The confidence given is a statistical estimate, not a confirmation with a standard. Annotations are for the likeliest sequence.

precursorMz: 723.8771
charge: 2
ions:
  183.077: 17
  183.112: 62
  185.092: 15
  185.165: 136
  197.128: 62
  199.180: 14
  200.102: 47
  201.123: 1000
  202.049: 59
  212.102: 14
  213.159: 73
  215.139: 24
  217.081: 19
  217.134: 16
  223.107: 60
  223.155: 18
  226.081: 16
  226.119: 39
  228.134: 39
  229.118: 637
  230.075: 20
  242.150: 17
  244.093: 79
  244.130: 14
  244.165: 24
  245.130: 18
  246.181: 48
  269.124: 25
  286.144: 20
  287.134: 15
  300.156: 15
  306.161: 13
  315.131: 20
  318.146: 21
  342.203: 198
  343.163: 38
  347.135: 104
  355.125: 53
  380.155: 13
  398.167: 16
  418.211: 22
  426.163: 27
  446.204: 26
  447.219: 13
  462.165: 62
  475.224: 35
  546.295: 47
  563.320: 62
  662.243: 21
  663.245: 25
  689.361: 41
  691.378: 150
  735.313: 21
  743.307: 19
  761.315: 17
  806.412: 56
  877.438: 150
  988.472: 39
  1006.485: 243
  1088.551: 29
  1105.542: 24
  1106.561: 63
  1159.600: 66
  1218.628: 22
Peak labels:
internal-LV-CO: 185.165
a2+: 201.123
internal-LV: 213.159
b2+: 229.118
internal-ADG: 244.093
y2+: 246.181
internal-VEA: 300.156
internal-ADGA: 315.131
internal-W[Dioxidation]V: 318.146
b3+: 342.203
internal-GAW[Dioxidation]: 347.135
internal-GAW[Dioxidation]V: 446.204
internal-DGAW[Dioxidation]: 462.165
y4-NH3+: 546.295
y4+: 563.320
y6+: 691.378
y7+: 806.412
y8+: 877.438
y9-H2O+: 988.472
y9+: 1006.485
y10+: 1105.542
y11+: 1218.628
Best candidate: DILVEADGAW[Dioxidation]VVK [good]
PTMs: dioxidation on W10
Chemical formula: C65H103N15O22
Monoisotopic mass: 1445.7402 Da
Share of listed intensity explained: 73%
Bond coverage: 8 of 12
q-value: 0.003
Protein match: Serine/threonine-protein kinase 38-like (STK38L, Q9Y2H1)
Residues: 140-152
Taxon: Homo sapiens
Measured neutral mass: 1445.740 Da

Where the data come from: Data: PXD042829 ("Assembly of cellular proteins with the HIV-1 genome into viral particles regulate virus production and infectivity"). Species sampled: Homo sapiens. Sample details: strain: SupT1; material: Flag immunoprecipitate from cell lysate. Proteolysis: trypsin. Measured on Q Exactive. Where isotope peaks gave a fragment's charge, it was converted to its singly charged m/z.